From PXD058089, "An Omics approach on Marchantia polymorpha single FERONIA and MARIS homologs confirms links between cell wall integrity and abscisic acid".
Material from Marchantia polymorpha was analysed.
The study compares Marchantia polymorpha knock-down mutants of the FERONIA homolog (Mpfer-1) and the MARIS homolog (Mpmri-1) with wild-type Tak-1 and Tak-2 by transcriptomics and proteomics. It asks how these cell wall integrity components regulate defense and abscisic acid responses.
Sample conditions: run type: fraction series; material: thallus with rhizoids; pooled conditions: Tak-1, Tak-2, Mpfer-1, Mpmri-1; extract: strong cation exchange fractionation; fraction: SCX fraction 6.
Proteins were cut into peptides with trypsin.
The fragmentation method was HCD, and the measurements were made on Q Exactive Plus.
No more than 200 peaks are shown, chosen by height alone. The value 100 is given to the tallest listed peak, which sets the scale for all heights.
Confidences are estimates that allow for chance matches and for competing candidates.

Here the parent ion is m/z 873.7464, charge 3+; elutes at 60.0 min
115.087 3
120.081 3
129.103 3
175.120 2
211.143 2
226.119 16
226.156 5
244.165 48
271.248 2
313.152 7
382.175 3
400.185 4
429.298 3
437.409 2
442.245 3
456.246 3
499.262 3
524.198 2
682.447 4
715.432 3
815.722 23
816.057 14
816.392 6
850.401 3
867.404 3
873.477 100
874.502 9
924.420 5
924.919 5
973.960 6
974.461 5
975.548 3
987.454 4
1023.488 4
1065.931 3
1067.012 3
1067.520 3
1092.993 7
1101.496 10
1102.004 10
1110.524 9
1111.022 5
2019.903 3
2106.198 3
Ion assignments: 129.103 y1-H2O+, 226.119 internal PQ, 226.156 y2-H2O+, 244.165 y2+, 313.152 internal SPQ, 382.175 b4-H2O+, 400.185 b4+, 456.246 y4+, 815.722 y24+++, 816.057 y24+++ isotope, 816.392 y24+++ 2nd isotope, 850.401 y8+, 867.404 y17++, 924.420 y18++, 924.919 y18++ isotope, 973.960 y19++, 974.461 y19++ isotope, 987.454 y9+, 1023.488 y20++, 1067.012 y21++, 1067.520 y21++ isotope, 1110.524 y22++, 1111.022 y22++ isotope
Call: SSPQSSVVNGSSSLSEVHSGSYPDPK
ID confidence: 90%
Theoretical neutral mass: 2618.2096 Da; Mass error: +3.0 ppm; Matched intensity: 51%; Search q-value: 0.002; Observed mass: 2618.217 Da; Residues the ladder does not order: P3-Q4, G10-V17, S19-Y22, P23-D24, P25-K26